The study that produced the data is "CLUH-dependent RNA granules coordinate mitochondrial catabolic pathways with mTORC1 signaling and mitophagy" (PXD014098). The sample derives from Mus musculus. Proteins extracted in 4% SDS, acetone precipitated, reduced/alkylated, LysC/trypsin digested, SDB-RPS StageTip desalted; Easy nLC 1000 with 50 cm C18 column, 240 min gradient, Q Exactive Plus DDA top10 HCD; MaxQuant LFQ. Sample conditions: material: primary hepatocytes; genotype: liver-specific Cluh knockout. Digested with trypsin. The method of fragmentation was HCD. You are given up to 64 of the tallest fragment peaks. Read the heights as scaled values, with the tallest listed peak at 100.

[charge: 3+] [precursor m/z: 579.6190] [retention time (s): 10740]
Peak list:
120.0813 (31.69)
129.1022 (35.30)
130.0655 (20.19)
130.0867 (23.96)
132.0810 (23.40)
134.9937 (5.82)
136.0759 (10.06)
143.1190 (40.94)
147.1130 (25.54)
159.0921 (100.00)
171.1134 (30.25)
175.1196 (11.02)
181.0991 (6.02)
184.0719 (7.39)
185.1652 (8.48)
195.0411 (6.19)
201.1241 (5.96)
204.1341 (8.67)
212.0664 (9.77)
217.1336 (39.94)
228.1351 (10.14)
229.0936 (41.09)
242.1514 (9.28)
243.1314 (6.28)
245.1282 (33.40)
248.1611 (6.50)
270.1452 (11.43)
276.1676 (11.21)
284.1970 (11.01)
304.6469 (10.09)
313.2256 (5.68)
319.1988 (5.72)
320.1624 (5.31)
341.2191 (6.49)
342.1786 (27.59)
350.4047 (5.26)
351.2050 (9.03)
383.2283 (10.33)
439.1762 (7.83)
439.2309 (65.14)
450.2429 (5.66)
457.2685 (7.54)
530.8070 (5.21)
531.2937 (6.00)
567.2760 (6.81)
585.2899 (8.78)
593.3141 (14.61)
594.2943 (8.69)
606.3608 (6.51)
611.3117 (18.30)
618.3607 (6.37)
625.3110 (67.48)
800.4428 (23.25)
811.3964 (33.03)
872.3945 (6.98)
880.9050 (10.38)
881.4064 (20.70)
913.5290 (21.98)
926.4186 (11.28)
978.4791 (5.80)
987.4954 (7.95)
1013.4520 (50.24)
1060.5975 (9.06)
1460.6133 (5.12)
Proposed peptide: NNLPTAISDWWYTR
Reliability: 99%
Modifications: none
Mass error: +1.9 ppm
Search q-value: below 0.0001
Source protein: Flavin-containing monooxygenase 3 (Fmo3, P97501)
Taxon: Mus musculus
Observed mass: 1735.835 Da
Identified fragments: {"imm. W": 159.0921, "y4": 625.3110, "b4": 439.2309, "y7": 1013.4520, "b2": 229.0936, "y5": 811.3964, "b3": 342.1786, "b6": 611.3117, "internal-PTA": 270.1452, "y6": 926.4186, "y2": 276.1676, "y1": 175.1196, "internal-LPTA": 383.2283, "internal-NL": 228.1351, "y4-NH3++": 304.6469, "imm. Y": 136.0759, "b2-NH3": 212.0664, "internal-PTAISD": 585.2899, "b6-NH3": 594.2943, "internal-IS": 201.1241}